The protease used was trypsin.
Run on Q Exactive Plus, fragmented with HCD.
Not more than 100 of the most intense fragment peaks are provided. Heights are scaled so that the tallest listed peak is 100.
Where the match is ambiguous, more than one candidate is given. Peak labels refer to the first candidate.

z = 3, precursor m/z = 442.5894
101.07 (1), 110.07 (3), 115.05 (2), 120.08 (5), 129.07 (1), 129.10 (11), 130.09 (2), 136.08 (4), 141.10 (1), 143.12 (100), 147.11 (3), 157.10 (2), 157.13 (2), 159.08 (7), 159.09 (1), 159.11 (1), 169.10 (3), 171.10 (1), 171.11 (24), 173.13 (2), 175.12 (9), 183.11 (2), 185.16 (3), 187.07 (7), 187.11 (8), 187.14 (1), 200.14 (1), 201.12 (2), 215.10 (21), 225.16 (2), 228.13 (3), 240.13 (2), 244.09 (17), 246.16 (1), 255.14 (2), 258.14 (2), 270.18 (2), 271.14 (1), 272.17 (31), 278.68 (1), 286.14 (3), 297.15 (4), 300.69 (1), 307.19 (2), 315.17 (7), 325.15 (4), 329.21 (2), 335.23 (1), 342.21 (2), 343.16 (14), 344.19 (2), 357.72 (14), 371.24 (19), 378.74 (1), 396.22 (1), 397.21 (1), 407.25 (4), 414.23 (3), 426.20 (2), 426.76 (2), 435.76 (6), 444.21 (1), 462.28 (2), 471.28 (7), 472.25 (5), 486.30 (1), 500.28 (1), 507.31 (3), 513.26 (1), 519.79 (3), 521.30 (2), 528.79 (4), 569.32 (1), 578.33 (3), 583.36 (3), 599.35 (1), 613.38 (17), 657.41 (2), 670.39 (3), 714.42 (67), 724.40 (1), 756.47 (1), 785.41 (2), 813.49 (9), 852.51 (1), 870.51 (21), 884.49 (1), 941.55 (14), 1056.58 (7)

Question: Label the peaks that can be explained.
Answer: 175.12 (y1 +R), 272.17 (y2 +P), 371.24 (y3 +V), 613.38 (y4 +K(+114.04)), 307.19 (y4++), 714.42 (y5 +T), 357.72 (y5++), 813.49 (y6 +V), 407.25 (y6++), 870.51 (y7 +G), 435.76 (y7++), 941.55 (y8 +A), 471.28 (y8++), 1056.58 (y9 +D), 528.79 (y9++), 578.33 (y10++ +V), 171.11 (b2 +GL), 270.18 (b3 +V), 513.26 (b6 +DAG), 255.14 (y2-NH3), 852.51 (y7-H2O), 426.76 (y7-H2O++), 462.28 (y8-H2O++), 519.79 (y9-H2O++), 569.32 (y10-H2O++), 143.12 (a2), 101.07 (AG-CO internal), 129.07 (AG internal), 129.10 (GV-CO internal), 157.10 (GV internal), 159.08 (DA-CO internal), 173.13 (VT-CO internal), 183.11 (VT-H2O internal), 187.07 (DA internal), 187.11 (VD-CO internal), 201.12 (VT internal), 215.10 (VD internal), 228.13 (AGV internal), 240.13 (GVT-H2O internal), 244.09 (DAG internal), 258.14 (GVT internal), 286.14 (VDA internal), 342.21 (K(+114.04)V internal), 343.16 (VDAG internal), 344.19 (TK(+114.04) internal), 500.28 (GVTK(+114.04) internal)

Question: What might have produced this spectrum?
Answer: GLVDAGVTK(+114.04)VPR
Assignment confidence: almost certain

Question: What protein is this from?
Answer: Probable 2-oxoacid dependent dioxygenase (GSL-OH, Q9SKK4), residues 23 to 34 (not unique: other genes encoding it, 2).

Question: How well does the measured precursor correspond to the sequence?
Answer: The mass error is +0.1 ppm, as the calculated m/z is 442.5894.

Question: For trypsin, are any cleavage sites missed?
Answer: No site was missed.